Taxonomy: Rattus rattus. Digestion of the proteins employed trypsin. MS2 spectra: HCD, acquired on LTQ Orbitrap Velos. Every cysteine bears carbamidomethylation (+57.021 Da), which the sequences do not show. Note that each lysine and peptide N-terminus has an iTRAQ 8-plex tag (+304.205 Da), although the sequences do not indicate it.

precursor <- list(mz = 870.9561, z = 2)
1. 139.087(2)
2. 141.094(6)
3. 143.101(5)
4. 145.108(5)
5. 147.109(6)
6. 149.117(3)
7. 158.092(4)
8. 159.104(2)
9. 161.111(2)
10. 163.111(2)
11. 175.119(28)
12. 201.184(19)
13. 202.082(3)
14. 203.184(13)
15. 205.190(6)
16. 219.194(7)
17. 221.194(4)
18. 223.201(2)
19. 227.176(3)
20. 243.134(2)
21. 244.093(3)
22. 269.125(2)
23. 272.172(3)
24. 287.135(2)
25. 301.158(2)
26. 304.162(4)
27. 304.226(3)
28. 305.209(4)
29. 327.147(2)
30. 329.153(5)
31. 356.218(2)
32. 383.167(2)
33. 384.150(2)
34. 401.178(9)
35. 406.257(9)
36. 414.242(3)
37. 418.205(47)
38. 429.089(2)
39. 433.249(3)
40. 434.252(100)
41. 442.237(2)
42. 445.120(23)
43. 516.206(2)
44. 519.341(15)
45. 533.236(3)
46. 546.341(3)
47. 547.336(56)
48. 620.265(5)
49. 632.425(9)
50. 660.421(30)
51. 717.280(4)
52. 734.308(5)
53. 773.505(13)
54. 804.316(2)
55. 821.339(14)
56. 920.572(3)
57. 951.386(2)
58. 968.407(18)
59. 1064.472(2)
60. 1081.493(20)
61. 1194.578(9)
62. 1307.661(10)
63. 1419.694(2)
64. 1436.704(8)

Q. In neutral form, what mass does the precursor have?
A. From (m/z − 1.00728) × 2 we get 1739.898 Da.

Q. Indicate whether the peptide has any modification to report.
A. Negative.

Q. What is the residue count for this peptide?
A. Peptide length = 12 residues.

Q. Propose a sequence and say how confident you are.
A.
  ELILFSNSDNER, probability 99%

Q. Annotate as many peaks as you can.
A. y1-17 (158.09) | y1 (175.12) | int. SN (202.08) | int. LI (227.18) | int. NE (244.09) | y2-17 (287.14) | y2 (304.16) | intact tag (305.21) | y3-17 (401.18) | a1 (406.26) | y3 (418.21) | b1 (434.25) | y4-17 (516.21) | a2 (519.34) | y4 (533.24) | b2 (547.34) | y5 (620.27) | a3 (632.43) | b3 (660.42) | y6-17 (717.28) | y6 (734.31) | b4 (773.51) | y7-17 (804.32) | y7 (821.34) | b5 (920.57) | y8-17 (951.39) | y8 (968.41) | y9-17 (1064.47) | y9 (1081.49) | y10 (1194.58) | y11 (1307.66)

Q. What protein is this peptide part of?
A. DNA topoisomerase 2-alpha (Top2a, P41516, Rattus norvegicus), residues 700 to 711; the same sequence is also encoded elsewhere (other genes: 2).

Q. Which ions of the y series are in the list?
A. y1, y2, y3, y4, y5, y6, y7, y8, y9, y10 and y11.

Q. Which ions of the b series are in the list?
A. b1, b2, b3, b4 and b5.

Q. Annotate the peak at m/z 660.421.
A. m/z 660.421 is assigned as b3, that is, the first 3 residues (ELI), charge 1+.